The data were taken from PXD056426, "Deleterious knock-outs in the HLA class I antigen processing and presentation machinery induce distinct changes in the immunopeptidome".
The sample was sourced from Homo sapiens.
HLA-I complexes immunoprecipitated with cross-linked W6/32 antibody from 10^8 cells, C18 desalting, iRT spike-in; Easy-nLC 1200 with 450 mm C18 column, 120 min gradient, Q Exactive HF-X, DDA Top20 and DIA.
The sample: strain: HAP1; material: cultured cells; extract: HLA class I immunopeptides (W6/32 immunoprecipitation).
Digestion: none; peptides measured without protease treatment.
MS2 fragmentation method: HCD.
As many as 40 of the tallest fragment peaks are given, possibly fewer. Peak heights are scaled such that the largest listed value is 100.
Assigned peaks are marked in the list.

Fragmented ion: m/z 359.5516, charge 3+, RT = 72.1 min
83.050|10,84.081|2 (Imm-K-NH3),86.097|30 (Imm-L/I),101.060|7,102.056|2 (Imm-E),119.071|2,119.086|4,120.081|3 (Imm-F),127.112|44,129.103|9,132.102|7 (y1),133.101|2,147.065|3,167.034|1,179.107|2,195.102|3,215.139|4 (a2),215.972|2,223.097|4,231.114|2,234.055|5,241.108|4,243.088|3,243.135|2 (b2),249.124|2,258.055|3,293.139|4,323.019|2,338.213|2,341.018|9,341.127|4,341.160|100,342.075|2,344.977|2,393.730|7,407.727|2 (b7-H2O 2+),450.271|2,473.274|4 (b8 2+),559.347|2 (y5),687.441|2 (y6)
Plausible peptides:
#1 LEFKGKEIL - 0.95
Calculated mass: 1075.6277 Da; Precursor error: +4.8 ppm; Backbone bonds with an ion: 4 of 8; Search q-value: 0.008; From protein: Protein FAM184A (FAM184A, Q8NB25); Observed mass: 1075.633 Da; Order not shown by the fragments: L1-E2, G5-I8